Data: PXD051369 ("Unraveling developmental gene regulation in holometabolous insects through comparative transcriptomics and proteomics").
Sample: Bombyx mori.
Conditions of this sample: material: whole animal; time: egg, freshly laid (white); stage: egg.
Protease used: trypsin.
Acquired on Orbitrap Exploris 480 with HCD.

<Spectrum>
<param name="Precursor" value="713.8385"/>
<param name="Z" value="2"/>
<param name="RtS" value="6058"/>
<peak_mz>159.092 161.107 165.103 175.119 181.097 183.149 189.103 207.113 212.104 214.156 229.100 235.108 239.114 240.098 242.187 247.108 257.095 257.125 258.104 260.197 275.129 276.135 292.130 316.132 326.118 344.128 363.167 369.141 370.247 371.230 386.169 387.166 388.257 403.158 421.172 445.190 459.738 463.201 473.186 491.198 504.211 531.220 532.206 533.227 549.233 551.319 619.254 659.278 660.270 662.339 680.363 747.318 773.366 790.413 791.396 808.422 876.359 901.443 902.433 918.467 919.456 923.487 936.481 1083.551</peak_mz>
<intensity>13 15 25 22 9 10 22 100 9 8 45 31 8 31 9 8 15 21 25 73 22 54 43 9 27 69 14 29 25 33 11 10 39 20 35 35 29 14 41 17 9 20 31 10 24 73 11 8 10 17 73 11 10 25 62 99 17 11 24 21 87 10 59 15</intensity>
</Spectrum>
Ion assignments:
mz,ion
207.113,int. SF-CO
229.100,a2
235.108,int. SF
242.187,y2-H2O
257.095,b2
257.125,int. QQ
260.197,y2
276.135,int. FQ
292.130,int. YQ
316.132,a3
326.118,b3-H2O
344.128,b3
363.167,int. SFQ
370.247,y3-H2O
371.230,y3-NH3
386.169,int. QQE
388.257,y3
421.172,int. QEY
459.738,y7-H2O 2+
463.201,a4
473.186,b4-H2O
491.198,b4
549.233,int. QQEY
551.319,y4
619.254,b5
680.363,y5
747.318,b6
790.413,y6-H2O
791.396,y6-NH3
808.422,y6
876.359,b7
918.467,y7-H2O
919.456,y7-NH3
936.481,y7
1083.551,y8
Sequences that fit:
1. C(pyrocam)LSFQQEYQIK [moderate]